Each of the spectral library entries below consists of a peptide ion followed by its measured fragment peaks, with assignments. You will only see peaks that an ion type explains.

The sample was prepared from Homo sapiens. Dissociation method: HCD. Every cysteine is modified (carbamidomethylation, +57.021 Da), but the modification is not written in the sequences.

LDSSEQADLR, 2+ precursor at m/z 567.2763
201.124:158 = a2
229.119:728 = b2
288.203:463 = y2
316.152:128 = b3
385.172:104 = b4-H2O
403.235:89 = y3
444.215:118 = y8-H2O^2
474.266:356 = y4
558.278:282 = precursor-H2O^2
602.327:468 = y5
731.371:378 = y6
818.401:374 = y7
905.438:1000 = y8
1020.461:483 = y9
Reliability: near certain

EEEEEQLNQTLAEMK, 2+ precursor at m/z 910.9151
101.071:119 = imm Q
102.056:484 = a1
129.103:238 = y1-H2O
130.087:209 = y1-NH3
147.113:441 = y1
201.087:98 = internal AE
215.139:89 = internal TL
231.098:440 = a2
240.098:101 = internal EQ-H2O
241.082:1000 = b2-H2O
242.149:133 = internal QL
258.109:128 = internal EQ
259.093:919 = b2
278.153:504 = y2
369.141:120 = internal EEQ-H2O
370.124:566 = b3-H2O
387.152:127 = internal EEQ
388.135:302 = b3
389.185:224 = y3-H2O
407.197:210 = y3
478.235:641 = y4
499.168:249 = b4-H2O
517.177:137 = b4
591.320:216 = y5
628.211:131 = b5-H2O
646.218:131 = b5
692.366:294 = y6
774.278:90 = b6
820.424:200 = y7
917.442:120 = y8-NH3
934.466:678 = y8
1047.550:539 = y9
1158.576:111 = y10-NH3
1159.588:117 = y10-NH3 13C
1175.612:334 = y10
1304.659:233 = y11
Reliability: near certain

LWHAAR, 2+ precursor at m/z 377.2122
110.072:73 = imm H
159.092:45 = imm W
175.119:53 = y1
209.104:31 = internal HA
227.630:588 = y4^2
246.157:43 = y2
272.176:206 = a2
300.171:130 = b2
312.157:95 = y5-NH3^2
317.194:264 = y3
320.670:268 = y5^2
324.144:19 = internal WH
419.217:14 = b3-H2O
437.230:84 = b3
454.253:1000 = y4
640.334:129 = y5
Reliability: near certain

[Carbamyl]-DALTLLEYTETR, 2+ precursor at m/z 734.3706
158.092:33 = y1-NH3
159.040:84 = b1
175.119:84 = y1
187.144:94 = internal LT-CO
197.129:73 = internal LT-H2O
202.083:32 = a2
212.067:42 = b2-H2O
215.139:184 = internal LT
230.077:658 = b2
243.134:40 = internal LE
258.156:1000 = y2-H2O
268.165:119 = internal ALT-H2O
276.166:123 = y2
286.177:77 = internal ALT
315.167:85 = a3
343.161:228 = b3
405.211:80 = y3
426.198:724 = b4-H2O
444.207:236 = b4
488.247:78 = y4-H2O
506.257:54 = y4
539.281:199 = b5-H2O
651.313:68 = y5-H2O
652.299:44 = y5-NH3
669.320:222 = y5
780.352:171 = y6-H2O
798.362:399 = y6
893.437:186 = y7-H2O
911.446:542 = y7
1006.527:63 = y8-H2O
1024.530:373 = y8
1107.573:157 = y9-H2O
1125.577:386 = y9
1238.655:34 = y10
Reliability: near certain

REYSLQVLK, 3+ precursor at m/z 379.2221
112.087:33 = imm R-NH3
129.103:397 = y1-H2O
129.113:19 = a1
130.087:374 = y1-NH3
136.076:267 = imm Y
147.114:526 = y1
185.166:125 = internal VL-CO
200.141:89 = internal QV-CO
213.161:36 = internal VL
228.136:77 = internal QV
242.152:95 = internal LQ
242.188:107 = y2-H2O
258.158:37 = a2
260.198:370 = y2
269.125:80 = b2-NH3
286.153:366 = b2
341.221:164 = internal LQV
359.267:247 = y3
421.222:234 = a3
449.216:355 = b3
469.316:237 = y4-H2O
470.301:508 = y4-NH3
487.327:225 = y4
508.255:304 = a4
518.239:995 = b4-H2O
536.249:1000 = b4
600.411:98 = y5
621.339:188 = a5
631.325:49 = b5-H2O
649.334:198 = b5
777.388:75 = b6
Reliability: near certain